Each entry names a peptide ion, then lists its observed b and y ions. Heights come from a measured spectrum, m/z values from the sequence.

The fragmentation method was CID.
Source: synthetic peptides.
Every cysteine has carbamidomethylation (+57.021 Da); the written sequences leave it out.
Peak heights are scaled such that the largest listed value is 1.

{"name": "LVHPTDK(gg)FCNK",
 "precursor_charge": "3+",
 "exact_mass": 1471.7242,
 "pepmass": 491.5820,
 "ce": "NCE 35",
 "mzs": [147.113,213.160,261.156,274.663,284.631,332.177,350.219,405.700,421.186,447.271,453.246,463.213,513.737,526.780,548.319,562.264,568.255,606.795,630.793,663.346,663.817,680.327,810.393,905.484,925.420,1026.467,1123.520],
 "intensities": [0.010,0.130,0.060,0.010,0.020,0.090,0.330,0.450,0.730,0.070,0.930,0.120,0.020,0.130,0.040,0.540,0.310,0.120,1.000,0.260,0.170,0.570,0.020,0.010,0.010,0.020,0.010],
 "ann": ["y1","b2","y2","b5^2+","y4^2+","b6^2+","b3","y5^2+","y3","b4","b7^2+","y6^2+","y7^2+","b8^2+","b5","y8^2+","y4","b9^2+","y9^2+","b6","b10^2+","y10^2+","y5","b7","y6","y7","y8"]}

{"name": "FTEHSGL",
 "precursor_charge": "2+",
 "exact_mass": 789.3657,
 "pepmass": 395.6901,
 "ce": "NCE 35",
 "mzs": [132.102,189.123,207.111,249.123,258.116,271.632,276.155,301.632,322.156,330.143,378.166,413.214,515.225,542.257,602.257,643.305,659.278],
 "intensities": [0.050,0.050,0.010,0.480,0.020,0.010,0.080,0.010,0.030,0.020,0.330,0.070,0.110,1.000,0.110,0.490,0.180],
 "ann": ["y1","y2","y4^2+","b2","b4^2+","y5^2+","y3","b5^2+","y6^2+","b6^2+","b3","y4","b4","y5","b5","y6","b6"]}

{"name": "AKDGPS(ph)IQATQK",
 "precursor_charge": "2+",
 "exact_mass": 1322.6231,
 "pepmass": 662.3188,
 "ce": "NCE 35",
 "mzs": [200.139,275.171,315.166,318.623,372.188,376.219,428.202,447.256,469.241,474.713,476.729,505.239,525.237,562.753,575.315,589.266,626.800,636.239,688.399,749.323,855.397,877.382,948.419,952.450,1009.471,1049.466,1124.498,1177.525],
 "intensities": [0.270,0.280,0.830,0.020,0.190,0.390,0.020,0.550,0.020,0.030,0.060,0.030,0.030,0.150,0.970,0.170,0.230,0.370,0.400,0.270,0.200,0.220,0.200,0.270,1.000,0.130,0.620,0.330],
 "ann": ["b2","y2","b3","b6^2+","b4","y3","y7^2+","y4","b5","b9^2+","y8^2+","y9^2+","b10^2+","y10^2+","y5","b11^2+","y11^2+","b6","y6","b7","y7","b8","b9","y8","y9","b10","y10","b11"]}

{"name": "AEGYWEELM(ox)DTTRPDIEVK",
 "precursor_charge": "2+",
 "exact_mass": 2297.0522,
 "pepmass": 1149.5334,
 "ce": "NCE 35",
 "mzs": [488.308,607.251,700.388,736.294,781.890,856.489,865.336,939.451,957.536,978.420,1026.946,1049.494,1058.584,1076.481,1114.015,1125.456,1173.611,1240.483,1320.646,1433.730,1562.773,1598.679,1810.759],
 "intensities": [0.385,0.154,0.461,0.154,0.077,0.231,0.154,0.231,0.154,0.154,0.154,0.539,1.000,0.231,0.154,0.154,0.308,0.231,0.231,0.231,0.231,0.539,0.461],
 "ann": ["y4","b5","y6","b6","y13^2+","y7","b7","y15^2+","y8","b8","b17^2+","y17^2+","y9","b18^2+","y18^2+","b9","y10","b10","y11","y12","y13","b13","b15"]}

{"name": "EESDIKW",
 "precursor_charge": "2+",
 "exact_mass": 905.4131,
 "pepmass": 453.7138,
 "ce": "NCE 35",
 "mzs": [205.097,259.092,324.671,333.192,446.276,561.303,574.235,648.335,702.330],
 "intensities": [0.160,0.020,0.030,1.000,0.170,0.060,0.020,0.120,0.040],
 "ann": ["y1","b2","y5^2+","y2","y3","y4","b5","y5","b6"]}

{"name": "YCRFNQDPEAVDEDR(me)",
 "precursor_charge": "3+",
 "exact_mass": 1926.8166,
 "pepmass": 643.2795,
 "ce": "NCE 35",
 "mzs": [189.135,304.162,324.101,371.160,433.204,435.190,472.720,480.202,492.703,530.233,541.230,548.231,594.262,605.751,627.271,690.804,718.337,724.818,741.314,748.317,802.869,812.838,847.379,869.372,870.352,882.884,944.432,984.399,1059.459],
 "intensities": [0.010,0.040,0.060,0.010,0.100,0.040,1.000,0.030,0.750,0.040,0.030,0.390,0.030,0.330,0.110,0.290,0.270,0.020,0.060,0.060,0.070,0.060,0.060,0.080,0.050,0.010,0.530,0.580,0.070],
 "ann": ["y1","y2","b2","b5^2+","y3","b6^2+","y8^2+","b3","b7^2+","y9^2+","b8^2+","y4","y10^2+","b9^2+","b4","b11^2+","y6","y12^2+","b5","b12^2+","y13^2+","b13^2+","y7","b6","b14^2+","y14^2+","y8","b7","y9"]}

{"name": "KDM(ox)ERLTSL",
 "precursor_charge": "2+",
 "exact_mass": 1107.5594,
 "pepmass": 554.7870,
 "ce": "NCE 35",
 "mzs": [219.134,244.129,320.182,338.658,391.165,395.200,433.266,445.724,489.240,490.740,520.207,589.367,676.308,718.409,789.392,865.445,890.440,977.472,980.472],
 "intensities": [0.128,0.085,0.043,0.043,0.043,0.064,0.085,0.447,1.000,0.064,0.106,0.192,0.064,0.128,0.085,0.404,0.064,0.043,0.851],
 "ann": ["y2","b2","y3","b5^2+","b3","b6^2+","y4","b7^2+","b8^2+","y8^2+","b4","y5","b5","y6","b6","y7","b7","b8","y8"]}

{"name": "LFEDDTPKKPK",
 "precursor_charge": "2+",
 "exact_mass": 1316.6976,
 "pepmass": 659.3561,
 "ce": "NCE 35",
 "mzs": [244.166,261.160,299.208,349.732,372.261,390.202,407.245,464.759,500.355,505.229,529.280,586.303,597.408,602.814,620.256,698.456,721.304,813.483,818.357,928.510,946.452,1057.552,1074.547,1171.599,1204.621],
 "intensities": [0.460,0.320,0.030,0.020,0.290,0.110,0.050,0.190,0.070,0.220,0.820,0.120,0.840,0.850,0.520,0.650,0.200,0.390,0.040,0.400,0.110,0.580,1.000,0.100,0.010],
 "ann": ["y2","b2","y5^2+","y6^2+","y3","b3","y7^2+","y8^2+","y4","b4","y9^2+","b10^2+","y5","y10^2+","b5","y6","b6","y7","b7","y8","b8","y9","b9","b10","y10"]}

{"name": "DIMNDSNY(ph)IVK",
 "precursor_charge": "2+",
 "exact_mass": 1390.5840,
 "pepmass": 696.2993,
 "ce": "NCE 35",
 "mzs": [229.118,246.181,359.265,360.159,474.202,582.244,589.229,602.295,638.786,676.261,716.338,803.370,918.397,1032.440,1033.333,1146.417,1163.480,1245.486],
 "intensities": [0.070,0.060,0.050,0.060,0.040,1.000,0.070,0.070,0.040,0.020,0.050,0.200,0.210,0.320,0.160,0.070,0.100,0.080],
 "ann": ["b2","y2","y3","b3","b4","y9^2+","b5","y4","y10^2+","b6","y5","y6","y7","y8","b8","b9","y9","b10"]}

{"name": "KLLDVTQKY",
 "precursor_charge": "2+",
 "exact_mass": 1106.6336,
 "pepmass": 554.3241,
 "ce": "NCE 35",
 "mzs": [182.081,242.186,285.186,310.176,355.270,433.735,438.235,463.787,470.297,539.282,569.366,638.351,670.413,753.378,798.472,866.462,926.567,979.546],
 "intensities": [0.090,0.110,0.050,0.290,0.210,0.010,0.130,0.150,0.530,0.410,0.460,0.530,0.330,0.430,1.000,0.810,0.320,0.600],
 "ann": ["y1","b2","b5^2+","y2","b3","y7^2+","y3","b8^2+","b4","y4","b5","y5","b6","y6","b7","y7","b8","y8"]}

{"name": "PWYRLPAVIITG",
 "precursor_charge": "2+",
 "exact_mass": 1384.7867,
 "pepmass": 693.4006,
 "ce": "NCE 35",
 "mzs": [284.139,290.171,403.255,492.277,548.819,573.361,603.304,605.361,655.885,670.413,716.388,884.478,983.546,1096.630,1102.662,1209.714],
 "intensities": [0.010,0.030,0.030,0.170,1.000,0.020,0.020,0.890,0.950,0.060,0.060,0.030,0.230,0.300,0.020,0.060],
 "ann": ["b2","y3","y4","b8^2+","b9^2+","y6","b4","b10^2+","b11^2+","y7","b5","b7","b8","b9","y10","b10"]}